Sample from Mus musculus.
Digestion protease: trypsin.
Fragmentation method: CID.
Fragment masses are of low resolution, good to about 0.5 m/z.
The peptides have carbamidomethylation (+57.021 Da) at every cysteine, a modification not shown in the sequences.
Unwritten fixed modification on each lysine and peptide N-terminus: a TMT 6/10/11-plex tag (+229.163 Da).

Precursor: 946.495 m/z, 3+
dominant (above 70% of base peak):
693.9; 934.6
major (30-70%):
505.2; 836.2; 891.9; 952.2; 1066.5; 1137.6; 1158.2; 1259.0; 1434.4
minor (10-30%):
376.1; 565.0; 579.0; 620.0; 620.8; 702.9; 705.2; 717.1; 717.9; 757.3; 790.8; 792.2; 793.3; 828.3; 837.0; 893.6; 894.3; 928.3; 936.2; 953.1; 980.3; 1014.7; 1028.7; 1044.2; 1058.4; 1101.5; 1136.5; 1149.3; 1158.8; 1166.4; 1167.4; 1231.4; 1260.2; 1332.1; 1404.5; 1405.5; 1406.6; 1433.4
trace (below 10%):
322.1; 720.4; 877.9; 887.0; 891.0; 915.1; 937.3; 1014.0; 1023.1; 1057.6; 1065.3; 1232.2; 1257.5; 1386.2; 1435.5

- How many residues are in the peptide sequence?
  The peptide has 23 residues.

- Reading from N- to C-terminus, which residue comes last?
  R, that is, arginine.

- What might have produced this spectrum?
  LDEVAASQLTFPAVTLCNLNEFR
Assignment confidence: very strong

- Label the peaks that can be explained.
  y(2) at 322.1; y(4) at 565.0; b(11)-H2O++ at 693.9; b(11)++ at 702.9; y(12)++ at 717.1; b(5) at 757.3; y(13)++ at 790.8; y(6) at 792.2; y(6) isotope at 793.3; b(6) at 828.3; b(14)++ at 836.2; b(15)-H2O++ at 877.9; b(15)++ at 887.0; b(7) at 915.1; b(16)-H2O++ at 934.6; y(7) at 952.2; y(7) isotope at 953.1; y(8) at 1065.3; b(19)++ at 1137.6; y(9)-NH3 at 1149.3; y(9) at 1166.4; y(9) isotope at 1167.4; b(10) at 1257.5; b(21)++ at 1259.0; b(22)++ at 1332.1; b(11) at 1404.5; b(11) isotope at 1405.5; y(12) at 1433.4

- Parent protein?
  Acid-sensing ion channel 1 (Asic1, Q6NXK8), residues 77 to 99.